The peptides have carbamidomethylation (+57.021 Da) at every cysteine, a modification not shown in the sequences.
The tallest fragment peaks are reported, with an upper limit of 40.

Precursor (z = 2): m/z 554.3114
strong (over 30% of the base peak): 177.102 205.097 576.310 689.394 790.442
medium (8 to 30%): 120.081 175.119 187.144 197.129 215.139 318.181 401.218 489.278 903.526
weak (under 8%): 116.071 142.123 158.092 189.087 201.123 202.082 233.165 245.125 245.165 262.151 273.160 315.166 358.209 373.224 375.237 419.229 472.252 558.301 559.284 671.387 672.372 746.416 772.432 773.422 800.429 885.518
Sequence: GFITLSNLSR
Assignment confidence: 0.99
Close rivals: none
Modified residues: none; Formula: C49H82N14O15
Identified fragments: 120.081 [imm(F)], 158.092 [y1-NH3], 175.119 [y1], 177.102 [a2], 187.144 [internal IT-CO], 197.129 [internal IT-H2O], 201.123 [internal LS], 202.082 [internal SN], 205.097 [b2], 215.139 [internal IT], 245.125 [y2-NH3], 262.151 [y2], 315.166 [internal LSN], 318.181 [b3], 358.209 [y3-NH3], 375.237 [y3], 401.218 [b4-H2O], 419.229 [b4], 472.252 [y4-NH3], 489.278 [y4], 558.301 [y5-H2O], 559.284 [y5-NH3], 576.310 [y5], 671.387 [y6-H2O], 672.372 [y6-NH3], 689.394 [y6], 772.432 [y7-H2O], 773.422 [y7-NH3], 790.442 [y7], 885.518 [y8-H2O], 903.526 [y8]

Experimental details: The sample: run type: standard. Fragmentation mode: HCD. Material: synthetic peptides.